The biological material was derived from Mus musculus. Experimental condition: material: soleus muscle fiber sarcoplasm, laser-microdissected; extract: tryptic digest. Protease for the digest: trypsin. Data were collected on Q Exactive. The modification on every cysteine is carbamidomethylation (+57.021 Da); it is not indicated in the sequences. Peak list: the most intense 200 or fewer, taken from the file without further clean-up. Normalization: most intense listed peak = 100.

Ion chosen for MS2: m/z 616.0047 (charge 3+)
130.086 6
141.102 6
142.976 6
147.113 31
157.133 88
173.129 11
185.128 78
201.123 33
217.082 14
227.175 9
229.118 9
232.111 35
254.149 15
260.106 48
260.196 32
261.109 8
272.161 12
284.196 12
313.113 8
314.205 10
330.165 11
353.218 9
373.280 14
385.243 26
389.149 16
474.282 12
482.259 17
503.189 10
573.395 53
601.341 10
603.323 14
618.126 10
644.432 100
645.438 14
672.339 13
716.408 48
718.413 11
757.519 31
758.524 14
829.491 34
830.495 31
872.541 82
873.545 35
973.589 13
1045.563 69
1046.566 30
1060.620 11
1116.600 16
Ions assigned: y1-NH3 at 130.09 | y1 at 147.11 | a2 at 157.13 | int. SI-CO at 173.13 | b2 at 185.13 | int. SI at 201.12 | int. TD at 217.08 | int. IL at 227.18 | int. VE at 229.12 | int. VC-CO at 232.11 | int. LAS-H2O at 254.15 | int. VC at 260.11 | y2 at 260.20 | int. VC+i at 261.11 | int. LAS at 272.16 | b3 at 284.20 | y6-NH3(2+) at 314.21 | int. TDL at 330.17 | y3 at 373.28 | int. LASI at 385.24 | int. CVE at 389.15 | int. CVEN at 503.19 | y5 at 573.40 | y6 at 644.43 | y6+i at 645.44 | b6 at 672.34 | y7 at 757.52 | y7+i at 758.52 | y8 at 872.54 | y8+i at 873.55 | y9 at 973.59 | y10 at 1060.62
Proposed peptide: ALVCVENSTDLASILIK
Match probability: 99%
Runners-up: none found
Modified residues: only the fixed ones
Mass error: +0.3 ppm
Intensity explained: 73%
Backbone bonds with an ion: 12 of 16
Source protein: Titin (Ttn, A2ASS6)